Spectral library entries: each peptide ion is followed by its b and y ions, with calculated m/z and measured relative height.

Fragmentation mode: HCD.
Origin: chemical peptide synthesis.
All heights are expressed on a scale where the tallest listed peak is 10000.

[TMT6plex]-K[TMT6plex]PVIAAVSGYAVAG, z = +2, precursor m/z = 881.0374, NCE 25
BEGIN PEAKS
246.145, 100 [y3]
569.392, 1100 [b7²⁺]
587.428, 300 [b1]
612.908, 800 [b8²⁺]
641.418, 1500 [b9²⁺]
722.950, 3799 [b10²⁺]
758.469, 10000 [b11²⁺]
808.003, 6201 [b12²⁺]
843.521, 2800 [b13²⁺]
896.633, 200 [b4]
967.670, 200 [b5]
1038.708, 200 [b6]
1137.776, 400 [b7]
1224.808, 200 [b8]
1281.829, 100 [b9]
1444.893, 100 [b10]
END PEAKS

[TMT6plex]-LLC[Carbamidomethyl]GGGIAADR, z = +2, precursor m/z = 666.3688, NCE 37
BEGIN PEAKS
175.119, 10000 [y1]
290.146, 500 [y2]
343.254, 6001 [b1]
361.183, 400 [y3]
432.220, 800 [y4]
456.338, 2700 [b2]
545.304, 200 [y5]
602.326, 500 [y6]
616.369, 1300 [b3]
659.347, 800 [y7]
673.390, 600 [b4]
716.369, 2000 [y8]
730.412, 900 [b5]
787.433, 6201 [b6]
876.399, 3701 [y9]
900.517, 2600 [b7]
971.555, 1700 [b8]
989.483, 5098 [y10]
1042.592, 600 [b9]
1157.619, 2900 [b10]
END PEAKS

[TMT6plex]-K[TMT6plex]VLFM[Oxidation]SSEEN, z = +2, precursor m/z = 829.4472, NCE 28
BEGIN PEAKS
133.061, 800 [y1]
262.103, 800 [y2]
391.146, 300 [y3]
478.178, 200 [y4]
547.346, 1600 [b5²⁺]
565.210, 300 [y5]
587.428, 1500 [b1]
590.862, 1400 [b6²⁺]
634.378, 1899 [b7²⁺]
686.497, 1400 [b2]
698.899, 5498 [b8²⁺]
712.245, 300 [y6]
763.420, 10000 [b9²⁺]
799.581, 1899 [b3]
859.314, 200 [y7]
946.649, 1000 [b4]
1093.684, 500 [b5]
1180.716, 300 [b6]
1267.748, 300 [b7]
1396.791, 200 [b8]
END PEAKS

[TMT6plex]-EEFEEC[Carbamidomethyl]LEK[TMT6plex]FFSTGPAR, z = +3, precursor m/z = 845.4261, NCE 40
BEGIN PEAKS
175.119, 10000 [y1]
343.209, 1200 [y3]
359.213, 5400 [b1]
400.230, 1300 [y4]
488.255, 5601 [b2]
501.278, 1400 [y5]
588.310, 2200 [y6]
620.356, 1899 [y9²⁺]
635.324, 3401 [b3]
735.378, 2700 [y7]
741.419, 900 [y11²⁺]
764.366, 4700 [b4]
821.435, 1500 [y12²⁺]
826.916, 4399 [b9²⁺]
882.447, 3301 [y8]
885.956, 1500 [y13²⁺]
893.409, 5098 [b5]
900.450, 1500 [b10²⁺]
973.984, 1500 [b11²⁺]
1024.011, 1100 [y15²⁺]
1053.440, 3101 [b6]
1088.533, 1200 [y16²⁺]
1096.535, 1300 [b14²⁺]
1166.524, 2500 [b7]
1180.580, 2600 [b16²⁺]
1239.705, 1600 [y9]
1295.566, 1801 [b8]
END PEAKS

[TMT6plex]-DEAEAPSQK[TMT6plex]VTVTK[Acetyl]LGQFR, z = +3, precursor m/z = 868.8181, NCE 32
BEGIN PEAKS
175.119, 3799 [y1]
345.197, 4199 [b1]
474.240, 4600 [b2]
507.267, 2100 [y4]
545.277, 2600 [b3]
620.352, 1600 [y5]
674.319, 6899 [b4]
707.883, 8501 [b9²⁺]
745.357, 10000 [b5]
757.417, 6001 [b10²⁺]
774.477, 1500 [y11²⁺]
790.457, 1300 [y6]
807.941, 3401 [b11²⁺]
838.506, 1700 [y12²⁺]
857.475, 5400 [b12²⁺]
891.505, 3501 [y7]
907.999, 3000 [b13²⁺]
930.549, 6699 [y14²⁺]
966.067, 5298 [y15²⁺]
990.573, 2100 [y8]
993.051, 3301 [b14²⁺]
1030.589, 800 [y16²⁺]
1049.593, 1400 [b15²⁺]
1057.500, 900 [b8]
1066.107, 3101 [y17²⁺]
1091.621, 4900 [y9]
1130.629, 2300 [y18²⁺]
1190.689, 3701 [y10]
1215.668, 2300 [b18²⁺]
END PEAKS

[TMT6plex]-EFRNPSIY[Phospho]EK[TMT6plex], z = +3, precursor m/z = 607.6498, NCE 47
BEGIN PEAKS
331.695, 8901 [b3²⁺]
359.213, 9102 [b1]
376.276, 10000 [y1]
388.716, 2700 [b4²⁺]
437.243, 800 [b5²⁺]
480.759, 3799 [b6²⁺]
505.318, 6201 [y2]
506.281, 4900 [b2]
537.301, 1400 [b7²⁺]
658.816, 500 [b8²⁺]
662.382, 1500 [b3]
723.337, 300 [b9²⁺]
748.348, 3999 [y3]
776.425, 1200 [b4]
861.432, 1600 [y4]
948.464, 1000 [y5]
960.510, 500 [b6]
1073.594, 300 [b7]
END PEAKS

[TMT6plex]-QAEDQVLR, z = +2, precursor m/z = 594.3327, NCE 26
BEGIN PEAKS
175.119, 6899 [y1]
288.203, 400 [y2]
358.229, 2100 [b1]
429.266, 400 [b2]
515.330, 10000 [y4]
558.308, 1899 [b3]
630.357, 1600 [y5]
673.335, 9800 [b4]
759.400, 600 [y6]
801.394, 2300 [b5]
830.437, 2400 [y7]
900.462, 4500 [b6]
1013.547, 3799 [b7]
END PEAKS

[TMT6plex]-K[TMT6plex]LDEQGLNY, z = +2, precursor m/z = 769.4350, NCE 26
BEGIN PEAKS
182.081, 100 [y1]
296.124, 800 [y2]
472.794, 700 [b4²⁺]
536.824, 1400 [b5²⁺]
565.335, 2600 [b6²⁺]
587.428, 400 [b1]
594.288, 100 [y5]
621.877, 6099 [b7²⁺]
678.898, 10000 [b8²⁺]
700.512, 200 [b2]
723.331, 400 [y6]
815.539, 1300 [b3]
944.582, 500 [b4]
1072.640, 600 [b5]
1129.662, 500 [b6]
1242.746, 1100 [b7]
END PEAKS

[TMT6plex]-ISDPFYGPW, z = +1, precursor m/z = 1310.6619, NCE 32
BEGIN PEAKS
302.150, 800 [y2]
343.254, 900 [b1]
359.171, 300 [y3]
430.286, 600 [b2]
522.235, 200 [y4]
545.313, 10000 [b3]
642.366, 500 [b4]
766.356, 600 [y6]
789.434, 2300 [b5]
952.498, 1899 [b6]
1009.519, 1500 [b7]
1106.572, 100 [b8]
END PEAKS

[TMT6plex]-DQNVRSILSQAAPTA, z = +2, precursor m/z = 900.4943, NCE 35
BEGIN PEAKS
191.103, 2400 [y2]
288.155, 8198 [y3]
345.197, 1300 [b1]
359.193, 700 [y4]
473.256, 500 [b2]
578.338, 600 [b8²⁺]
587.299, 800 [b3]
621.854, 1000 [b9²⁺]
685.883, 10000 [b10²⁺]
721.402, 9702 [b11²⁺]
756.920, 5898 [b12²⁺]
805.447, 600 [b13²⁺]
842.468, 500 [b5]
855.970, 800 [b14²⁺]
929.500, 400 [b6]
1042.584, 400 [b7]
1242.700, 700 [b9]
1370.759, 700 [b10]
1441.796, 900 [b11]
1455.791, 400 [y14]
1512.833, 1899 [b12]
END PEAKS

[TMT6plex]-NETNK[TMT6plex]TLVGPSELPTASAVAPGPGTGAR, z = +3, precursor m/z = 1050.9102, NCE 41
BEGIN PEAKS
175.119, 1400 [y1]
246.156, 100 [y2]
303.178, 400 [y3]
344.213, 1400 [b1]
356.690, 200 [y8²⁺]
404.225, 400 [y4]
461.247, 300 [y5]
473.256, 1801 [b2]
523.306, 2100 [b5²⁺]
558.299, 1400 [y6]
573.830, 7700 [b6²⁺]
615.321, 1000 [y7]
630.372, 8799 [b7²⁺]
679.906, 7002 [b8²⁺]
688.346, 1300 [b4]
708.417, 4900 [b9²⁺]
712.374, 7300 [y8]
756.943, 400 [b10²⁺]
783.411, 4199 [y9]
800.459, 2400 [b11²⁺]
864.980, 5000 [b12²⁺]
882.479, 2200 [y10]
921.522, 1500 [b13²⁺]
946.497, 200 [y21²⁺]
953.516, 1899 [y11]
1020.573, 200 [b15²⁺]
1040.548, 2900 [y12]
1045.604, 1300 [b5]
1111.585, 2200 [y13]
1146.652, 1801 [b6]
1184.660, 200 [b19²⁺]
1212.633, 2000 [y14]
1259.736, 2100 [b7]
1309.686, 10000 [y15]
1358.804, 1600 [b8]
1415.826, 800 [b9]
1422.770, 1400 [y16]
1551.812, 400 [y17]
1638.845, 300 [y18]
1728.953, 200 [b12]
1735.897, 700 [y19]
1792.919, 1100 [y20]
1891.987, 300 [y21]
END PEAKS

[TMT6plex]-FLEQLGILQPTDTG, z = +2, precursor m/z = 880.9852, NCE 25
BEGIN PEAKS
177.087, 100 [y2]
292.114, 200 [y3]
393.162, 200 [y4]
490.214, 10000 [y5]
618.273, 1000 [y6]
619.365, 200 [b3]
731.357, 300 [y7]
747.424, 600 [b4]
860.508, 1000 [b5]
901.463, 100 [y9]
917.529, 1700 [b6]
1030.613, 3000 [b7]
1143.698, 3101 [b8]
1271.756, 7598 [b9]
END PEAKS

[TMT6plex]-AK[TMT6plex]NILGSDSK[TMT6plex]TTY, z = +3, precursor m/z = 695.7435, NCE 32
BEGIN PEAKS
182.081, 300 [y1]
283.129, 500 [y2]
301.207, 900 [b1]
329.736, 1200 [b2²⁺]
386.758, 5098 [b3²⁺]
443.300, 9702 [b4²⁺]
499.842, 10000 [b5²⁺]
528.352, 3000 [b6²⁺]
571.869, 1500 [b7²⁺]
629.382, 7300 [b8²⁺]
672.898, 800 [b9²⁺]
741.434, 1200 [y4]
772.508, 700 [b3]
828.466, 3999 [y5]
851.527, 400 [b10²⁺]
885.592, 500 [b4]
893.012, 600 [y12²⁺]
943.493, 1000 [y6]
998.676, 400 [b5]
1030.525, 1000 [y7]
1087.547, 4500 [y8]
1200.631, 2000 [y9]
1257.757, 500 [b8]
END PEAKS

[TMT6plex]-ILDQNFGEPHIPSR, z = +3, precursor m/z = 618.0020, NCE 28
BEGIN PEAKS
175.119, 500 [y1]
262.151, 200 [y2]
305.177, 1200 [y5²⁺]
343.254, 700 [b1]
353.703, 10000 [y6²⁺]
359.204, 6499 [y3]
418.225, 100 [y7²⁺]
446.735, 600 [y8²⁺]
456.338, 900 [b2]
472.288, 1500 [y4]
520.270, 500 [y9²⁺]
571.365, 1500 [b3]
577.291, 200 [y10²⁺]
609.347, 600 [y5]
641.320, 200 [y11²⁺]
690.859, 1500 [b10²⁺]
699.424, 1000 [b4]
706.399, 3201 [y6]
747.401, 600 [b11²⁺]
813.467, 1801 [b5]
835.442, 200 [y7]
892.464, 1100 [y8]
960.535, 300 [b6]
1017.557, 300 [b7]
1039.532, 200 [y9]
1146.599, 1400 [b8]
END PEAKS